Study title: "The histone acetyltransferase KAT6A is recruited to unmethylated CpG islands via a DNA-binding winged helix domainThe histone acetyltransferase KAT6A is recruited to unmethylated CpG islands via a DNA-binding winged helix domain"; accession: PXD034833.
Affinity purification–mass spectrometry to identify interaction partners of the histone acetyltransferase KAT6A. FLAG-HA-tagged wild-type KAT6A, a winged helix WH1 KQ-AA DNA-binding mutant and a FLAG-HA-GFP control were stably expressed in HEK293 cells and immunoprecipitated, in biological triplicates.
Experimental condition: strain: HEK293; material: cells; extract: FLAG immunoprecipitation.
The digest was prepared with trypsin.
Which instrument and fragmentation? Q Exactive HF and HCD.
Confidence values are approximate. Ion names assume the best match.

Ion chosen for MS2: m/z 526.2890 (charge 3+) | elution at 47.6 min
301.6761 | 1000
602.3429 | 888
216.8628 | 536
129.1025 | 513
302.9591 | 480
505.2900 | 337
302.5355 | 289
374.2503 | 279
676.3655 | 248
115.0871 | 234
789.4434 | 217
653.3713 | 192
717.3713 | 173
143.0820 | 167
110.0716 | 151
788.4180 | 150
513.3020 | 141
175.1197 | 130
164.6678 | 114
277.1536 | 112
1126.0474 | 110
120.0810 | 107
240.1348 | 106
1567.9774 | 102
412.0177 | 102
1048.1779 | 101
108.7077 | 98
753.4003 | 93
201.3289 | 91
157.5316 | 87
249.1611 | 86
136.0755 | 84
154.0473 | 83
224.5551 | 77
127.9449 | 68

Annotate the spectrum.
175.1197	y1 +R
374.2503	y3 +KA
505.2900	y4 +M
602.3429	y5 +P
301.6761	y5(2+)
717.3713	y6 +D
653.3713	y11(2+)
753.4003	y13(2+) +AE
143.0820	b2 +AA
513.3020	b5 +EKL
676.3655	b6 +Y
789.4434	b7 +L
115.0871	a2
249.1611	int LY-28
277.1536	int LY
136.0755	imm(Y)

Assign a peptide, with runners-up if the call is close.
AAEKLYLADPMKAR
Assignment confidence: confident, 99%

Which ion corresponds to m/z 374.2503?
m/z 374.2503 = y3; the last 3 residues (KAR), charge 1+.

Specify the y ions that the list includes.
y1, y3, y4, y5, y6, y11 and y13.

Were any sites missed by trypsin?
The peptide has 2, after K4 and K12.